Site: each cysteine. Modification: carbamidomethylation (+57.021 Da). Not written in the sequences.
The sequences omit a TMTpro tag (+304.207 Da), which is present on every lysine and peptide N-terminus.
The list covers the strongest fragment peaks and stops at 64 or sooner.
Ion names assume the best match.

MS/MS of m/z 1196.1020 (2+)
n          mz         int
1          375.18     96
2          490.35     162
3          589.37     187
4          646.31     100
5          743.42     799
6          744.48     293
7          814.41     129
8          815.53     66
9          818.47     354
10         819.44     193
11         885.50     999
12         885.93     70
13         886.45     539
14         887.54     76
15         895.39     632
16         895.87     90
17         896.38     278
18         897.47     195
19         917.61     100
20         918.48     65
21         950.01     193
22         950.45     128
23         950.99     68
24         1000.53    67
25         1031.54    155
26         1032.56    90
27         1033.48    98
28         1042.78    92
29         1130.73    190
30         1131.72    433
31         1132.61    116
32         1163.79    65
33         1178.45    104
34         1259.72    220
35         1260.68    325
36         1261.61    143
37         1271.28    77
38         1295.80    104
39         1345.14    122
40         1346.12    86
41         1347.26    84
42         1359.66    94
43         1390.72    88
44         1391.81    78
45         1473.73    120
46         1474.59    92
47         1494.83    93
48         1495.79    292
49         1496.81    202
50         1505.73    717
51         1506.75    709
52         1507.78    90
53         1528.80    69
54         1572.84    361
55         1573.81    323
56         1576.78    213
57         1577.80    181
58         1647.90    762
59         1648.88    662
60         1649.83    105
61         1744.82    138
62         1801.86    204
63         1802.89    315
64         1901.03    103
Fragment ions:
y3 +LSR	375.18
y7	743.42
y8 +A	814.41
y9 +A	885.50
y10 +D	1000.53
y11 +M	1131.72
y12 +E	1260.68
y13 +V	1359.66
y14 +N	1473.73
y15 +V	1572.84
y17 +GD	1744.82
y18 +G	1801.86
b6	818.47
b7 +V	917.61
b8 +N	1031.54
b9 +V	1130.73
b10 +E	1259.72
b11 +M	1390.72
b12 +D	1505.73
b13 +A	1576.78
b14 +A	1647.90
y4 or b2	490.35
y5 or b3	589.37
y6 or b4	646.31
y19 or b17	1901.03
y7 13C	744.48
y8 13C	815.53
b6 13C	819.44
b7 13C	918.48
b8 13C	1032.56
y11 13C	1132.61
y12 13C	1261.61
b11 13C	1391.81
y14 13C	1474.59
b12 13C	1506.75
y15 13C	1573.81
b13 13C	1577.80
b14 13C	1648.88
Candidates:
  GQVGGDVNVEMDAAPGVDLSR at M+1, 90%
Calculated mass: 2389.1868 Da; Matched intensity: 70%; Backbone bonds with an ion: 12 of 20; Measured neutral mass: 2390.189 Da (M+1 peak); Residues the ladder does not order: G1-V3, G5-D6, P15-D18, L19-R21

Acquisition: The origin of the sample is Macaca mulatta. Experimental condition: run type: fraction series; material: seminal fluid; mixed conditions: pre-THC, moderate THC, heavy THC and post-discontinuation samples plus pooled reference. For digestion, trypsin was used. The measurements were made on Orbitrap Fusion. The fragment scans are low resolution (about ±0.5 m/z).